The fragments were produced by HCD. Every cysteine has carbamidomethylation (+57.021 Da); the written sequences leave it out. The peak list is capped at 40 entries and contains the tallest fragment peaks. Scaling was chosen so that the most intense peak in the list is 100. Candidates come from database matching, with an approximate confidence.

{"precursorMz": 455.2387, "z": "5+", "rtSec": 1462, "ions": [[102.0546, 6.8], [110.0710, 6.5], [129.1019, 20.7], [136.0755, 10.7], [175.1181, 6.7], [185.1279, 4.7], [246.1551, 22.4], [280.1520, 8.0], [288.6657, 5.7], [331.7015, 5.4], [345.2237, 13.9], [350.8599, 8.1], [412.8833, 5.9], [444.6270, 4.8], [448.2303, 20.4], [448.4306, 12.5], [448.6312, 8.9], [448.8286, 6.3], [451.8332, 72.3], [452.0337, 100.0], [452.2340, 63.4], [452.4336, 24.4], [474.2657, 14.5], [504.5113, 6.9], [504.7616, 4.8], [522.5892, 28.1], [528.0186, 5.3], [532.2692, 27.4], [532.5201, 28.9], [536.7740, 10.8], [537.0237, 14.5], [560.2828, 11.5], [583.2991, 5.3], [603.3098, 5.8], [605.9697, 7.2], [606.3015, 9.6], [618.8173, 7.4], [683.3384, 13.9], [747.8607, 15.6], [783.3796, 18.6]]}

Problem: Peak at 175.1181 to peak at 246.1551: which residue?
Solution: The step is 71.0370; alanine (A) has residue mass 71.0371 and matches it.

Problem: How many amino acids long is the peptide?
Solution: Length: 19 residues.

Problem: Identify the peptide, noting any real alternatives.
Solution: KEAKHIAEEADRKYEEVAR, 0.99

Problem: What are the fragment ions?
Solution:
m/z 175.1181: y1
m/z 246.1551: y2
m/z 345.2237: y3
m/z 474.2657: y4
m/z 603.3098: y5
m/z 350.8599: y8^3
m/z 583.2991: y9^2
m/z 618.8173: y10^2
m/z 412.8833: y10^3
m/z 683.3384: y11^2
m/z 747.8607: y12^2
m/z 783.3796: y13^2
m/z 522.5892: y13^3
m/z 560.2828: y14^3
m/z 605.9697: y15^3
m/z 288.6657: b5-H2O^2
m/z 451.8332: precursor-NH3^5
m/z 185.1279: int IA
m/z 102.0546: imm(E)
m/z 110.0710: imm(H)
m/z 136.0755: imm(Y)
m/z 452.0337: precursor-NH3^5 isotope
m/z 452.2340: precursor-NH3^5 2nd isotope
m/z 452.4336: precursor-NH3^5 3rd isotope
m/z 606.3015: y15^3 isotope